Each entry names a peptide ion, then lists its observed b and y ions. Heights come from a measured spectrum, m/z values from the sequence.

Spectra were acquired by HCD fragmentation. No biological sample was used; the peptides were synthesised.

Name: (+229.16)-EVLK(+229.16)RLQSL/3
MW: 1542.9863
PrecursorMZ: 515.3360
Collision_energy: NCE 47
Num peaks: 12
132.102 28 y1
219.134 14 y2
347.193 3 y3
359.213 90 b1
458.281 100 b2
464.815 59 b4²⁺
487.321 5 y6²⁺
543.863 4 y7²⁺
571.365 37 b3
593.398 15 y8²⁺
599.408 12 b6²⁺
616.378 9 y5

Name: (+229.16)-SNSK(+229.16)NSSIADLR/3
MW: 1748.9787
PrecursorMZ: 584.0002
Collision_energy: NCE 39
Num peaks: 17
175.119 20 y1
288.203 100 y2
317.202 2 b1
431.245 2 b2
438.271 2 b4²⁺
495.293 4 b5²⁺
538.809 3 b6²⁺
582.325 10 b7²⁺
587.351 1 y5
616.862 2 y9²⁺
638.867 8 b8²⁺
660.378 2 y10²⁺
674.383 7 y6
717.399 2 y11²⁺
731.899 58 b10²⁺
761.415 3 y7
788.441 4 b11²⁺

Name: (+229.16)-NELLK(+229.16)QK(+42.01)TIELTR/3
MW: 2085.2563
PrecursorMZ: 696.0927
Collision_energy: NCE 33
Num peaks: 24
175.119 84 y1
276.167 12 y2
344.213 23 b1
389.251 68 y3
473.256 45 b2
518.293 11 y4
528.845 59 b5²⁺
586.340 21 b3
592.874 39 b6²⁺
631.377 9 y5
677.927 80 b7²⁺
694.427 43 y9²⁺
699.424 22 b4
728.450 64 b8²⁺
732.425 28 y6
750.969 22 y10²⁺
784.992 34 b9²⁺
807.511 35 y11²⁺
849.514 100 b10²⁺
872.033 25 y12²⁺
902.531 15 y7
906.056 31 b11²⁺
956.580 45 b12²⁺
1030.589 13 y8

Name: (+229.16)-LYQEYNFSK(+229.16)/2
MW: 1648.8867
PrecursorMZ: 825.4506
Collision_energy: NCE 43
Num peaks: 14
343.254 100 b1
376.276 45 y1
463.308 41 y2
506.318 47 b2
610.376 25 y3
634.376 49 b3
724.419 24 y4
763.419 52 b4
887.482 22 y5
926.482 12 b5
1016.525 11 y6
1040.525 19 b6
1144.584 9 y7
1307.647 9 y8

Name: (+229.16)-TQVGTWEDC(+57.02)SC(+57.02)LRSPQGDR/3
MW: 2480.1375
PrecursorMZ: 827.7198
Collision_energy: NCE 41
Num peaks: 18
175.119 100 y1
290.146 5 y2
331.218 34 b1
347.167 11 y3
459.276 64 b2
475.226 5 y4
558.345 28 b3
572.279 37 y5
588.283 4 y10²⁺
615.366 33 b4
659.311 45 y6
668.298 57 y11²⁺
716.414 46 b5
725.812 15 y12²⁺
883.373 6 y14²⁺
902.493 13 b6
1031.536 4 b7
1146.563 11 b8

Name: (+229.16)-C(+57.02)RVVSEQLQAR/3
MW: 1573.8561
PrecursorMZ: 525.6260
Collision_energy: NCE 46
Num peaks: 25
175.119 100 y1
246.156 22 y2
273.655 42 b2²⁺
323.189 6 b3²⁺
372.723 6 b4²⁺
374.215 23 y3
390.201 27 b1
416.239 15 b5²⁺
465.754 2 y8²⁺
480.760 62 b6²⁺
487.299 29 y4
544.790 64 b7²⁺
546.302 9 b2
593.339 4 y10²⁺
615.357 32 y5
645.370 2 b3
665.361 6 b9²⁺
700.880 4 b10²⁺
744.400 17 y6
831.432 52 y7
930.500 27 y8
960.513 17 b6
1029.569 15 y9
1088.572 12 b7
1201.656 2 b8

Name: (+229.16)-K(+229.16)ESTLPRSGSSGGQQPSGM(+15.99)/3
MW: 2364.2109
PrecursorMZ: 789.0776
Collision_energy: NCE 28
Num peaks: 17
166.053 5 y1
223.075 8 y2
310.107 3 y3
358.739 1 b2²⁺
407.159 53 y4
509.321 4 b5²⁺
535.218 3 y5
635.898 2 b7²⁺
751.441 2 b10²⁺
794.957 2 b11²⁺
823.467 3 b12²⁺
851.978 3 b13²⁺
916.007 18 b14²⁺
980.037 100 b15²⁺
1072.079 7 b17²⁺
1100.590 5 b18²⁺
1348.591 1 y14

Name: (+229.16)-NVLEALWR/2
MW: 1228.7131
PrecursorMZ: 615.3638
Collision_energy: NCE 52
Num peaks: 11
175.119 81 y1
344.213 100 b1
361.198 12 y2
443.282 87 b2
474.282 4 y3
545.319 15 y4
556.366 52 b3
674.362 2 y5
685.408 58 b4
756.445 10 b5
787.446 2 y6

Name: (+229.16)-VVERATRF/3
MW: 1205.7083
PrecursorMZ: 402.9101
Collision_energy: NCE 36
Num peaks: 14
166.086 19 y1
322.187 7 y2
325.690 17 y5²⁺
329.239 100 b1
357.229 26 b4²⁺
390.212 2 y6²⁺
392.748 3 b5²⁺
423.235 28 y3
428.307 79 b2
439.746 17 y7²⁺
443.271 24 b6²⁺
494.272 57 y4
521.322 5 b7²⁺
557.350 38 b3

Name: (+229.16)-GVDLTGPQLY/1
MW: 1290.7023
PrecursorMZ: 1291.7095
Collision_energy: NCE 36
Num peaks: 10
287.192 9 b1
386.260 9 b2
501.287 100 b3
520.277 1 y4
614.371 24 b4
715.419 18 b5
772.440 14 b6
869.493 2 b7
997.552 8 b8
1110.636 1 b9